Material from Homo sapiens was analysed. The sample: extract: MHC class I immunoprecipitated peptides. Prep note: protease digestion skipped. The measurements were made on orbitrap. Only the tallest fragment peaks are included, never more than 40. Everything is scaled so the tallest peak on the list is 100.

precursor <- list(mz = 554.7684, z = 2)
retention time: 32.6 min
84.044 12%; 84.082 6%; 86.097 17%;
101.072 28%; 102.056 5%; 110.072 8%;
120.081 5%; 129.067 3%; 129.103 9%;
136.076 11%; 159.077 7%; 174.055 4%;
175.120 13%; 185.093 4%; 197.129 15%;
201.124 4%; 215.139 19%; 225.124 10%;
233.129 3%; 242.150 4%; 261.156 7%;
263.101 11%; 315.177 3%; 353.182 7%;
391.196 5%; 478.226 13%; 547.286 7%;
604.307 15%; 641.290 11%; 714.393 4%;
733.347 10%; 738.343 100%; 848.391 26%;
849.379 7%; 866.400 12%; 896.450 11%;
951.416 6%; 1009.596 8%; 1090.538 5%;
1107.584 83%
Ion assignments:
| m/z | ion |
|---|---|
| 175.120 | y1 |
| 391.196 | y3 |
| 478.226 | y4 |
| 641.290 | y5 |
| 738.343 | y6 |
| 866.400 | y7 |
| 848.391 | y7-18 |
| 849.379 | y7-17 |
| 225.124 | b2-18 |
| 353.182 | b3-18 |
| 102.056 | a1 |
| 215.139 | a2 |
| 242.150 | internal IQ |
| 84.044 | Imm-E-18 |
| 86.097 | Imm-L/I |
| 101.072 | Imm-Q |
| 136.076 | Imm-Y |
Peptide: EIQPYSSER [99%]
PTMs: none; Chemical formula: C47H73N13O18; Monoisotopic mass: 1107.5197 Da; Precursor error: +2.3 ppm; Explained intensity: 55%; Cleavages seen: 6 of 8; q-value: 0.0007